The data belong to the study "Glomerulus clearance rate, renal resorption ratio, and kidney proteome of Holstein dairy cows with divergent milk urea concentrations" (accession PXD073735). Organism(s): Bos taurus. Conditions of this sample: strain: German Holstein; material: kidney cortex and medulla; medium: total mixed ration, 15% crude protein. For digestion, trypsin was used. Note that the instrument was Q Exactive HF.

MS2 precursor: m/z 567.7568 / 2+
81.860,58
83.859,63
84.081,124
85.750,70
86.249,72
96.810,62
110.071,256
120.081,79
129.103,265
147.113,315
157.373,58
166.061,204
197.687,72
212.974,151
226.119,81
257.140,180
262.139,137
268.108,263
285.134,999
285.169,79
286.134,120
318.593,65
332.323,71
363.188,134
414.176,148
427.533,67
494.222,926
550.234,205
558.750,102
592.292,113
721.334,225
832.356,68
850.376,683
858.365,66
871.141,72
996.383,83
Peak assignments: y1 +K 147.113, y2 +D 262.139, y3 +T 363.188, y5 +TQ 592.292, y6 +E 721.334, y7 +E 850.376, y8++ +H 494.222, b2 +FH 285.134, b3 +E 414.176, y1-H2O 129.103, a2 257.140, precursor-H2O++ 558.750, imm(K-NH3) 84.081, imm(H) 110.071, imm(F) 120.081
Candidates:
1) FHEETQTDK - confident
Modifications: none
Chemical formula: C48H71N13O19
Intensity explained: 70%
Backbone bonds with an ion: 7 of 8
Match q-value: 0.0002
Protein: C-1-tetrahydrofolate synthase, cytoplasmic (MTHFD1, A4FUD0)
Residues: 465-473
Observed mass: 1133.499 Da